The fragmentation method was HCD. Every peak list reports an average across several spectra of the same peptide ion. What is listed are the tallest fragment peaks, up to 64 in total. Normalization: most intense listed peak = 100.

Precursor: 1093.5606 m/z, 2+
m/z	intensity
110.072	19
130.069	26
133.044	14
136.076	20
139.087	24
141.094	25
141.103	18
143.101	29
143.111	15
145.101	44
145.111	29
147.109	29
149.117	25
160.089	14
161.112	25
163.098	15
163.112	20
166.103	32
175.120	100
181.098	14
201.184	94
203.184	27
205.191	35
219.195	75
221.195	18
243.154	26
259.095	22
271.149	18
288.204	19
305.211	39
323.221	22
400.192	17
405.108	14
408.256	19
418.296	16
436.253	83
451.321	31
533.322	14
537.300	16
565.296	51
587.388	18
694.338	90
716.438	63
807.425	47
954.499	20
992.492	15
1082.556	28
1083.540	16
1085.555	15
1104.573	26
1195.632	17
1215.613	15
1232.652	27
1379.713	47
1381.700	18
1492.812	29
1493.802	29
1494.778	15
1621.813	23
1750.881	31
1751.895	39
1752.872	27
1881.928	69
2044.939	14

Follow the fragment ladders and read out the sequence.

The precursor at m/z 1093.5606 with charge 2+ has a neutral mass of 2185.107 Da.

The y-ion series, read from the C-terminus, with a start of 19.018 (water plus a proton):
y1 175.120: +156.102 = R
y2 288.204: +113.084 = L/I
y? 587.388: +299.184 = a gap (residues unknown)
y? 716.438: +129.050 = E
y? 1104.573: +388.135 = a gap (residues unknown)
y? 1379.713: +275.140 = a gap that may be F + Q (this step gives no order)
y? 1492.812: +113.099 = L/I
y? 1750.881: +258.069 = tentatively E + E
Going from the last y ion to the whole peptide (MH+): 435.23 = M with the terminal +304.21

Stepping through the b ions from the N-terminus, beginning from a proton (1.007):
b1 436.253: +435.246 = M with the terminal +304.21
b2 565.296: +129.043 = E
b3 694.338: +129.042 = E
b4 807.425: +113.087 = L/I
b5 954.499: +147.074 = F
b6 1082.556: +128.057 = Q
b7 1195.632: +113.076 = L/I

From b 1195.632, y 716.438 and the neutral mass: 275.05 = a gap (residues unknown)

So far the sequence reads (itraq8)-MEELFQL[275.05]E[299.184]LR, with masses in place of the unread parts. Read L as L or I.

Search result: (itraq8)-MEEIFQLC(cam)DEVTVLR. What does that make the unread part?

The gap of 275.05 is C(cam)D, calculated 275.058.
The gap of 299.184 is VTV, calculated 299.185.
The whole peptide comes to 2185.107 Da, against 2185.107 measured.

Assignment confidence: 0.99
Annotated peaks: y1 175.120, y2 288.204, y5 587.388, y6 716.438, y9 1104.573, y10 1232.652, y11 1379.713, y12 1492.812, y13 1621.813, y14 1750.881, b1 436.253, b2 565.296, b3 694.338, b4 807.425, b5 954.499, b6 1082.556, b7 1195.632, y10-NH3 1215.613, b13-NH3 1881.928, a1 408.256, a2 537.300, int EE 259.095, int C(cam)DE 405.108, imm. C(cam) 133.044, cleaved tag 305.211, y12 isotope 1493.802, y14 isotope 1751.895, y14 2nd isotope 1752.872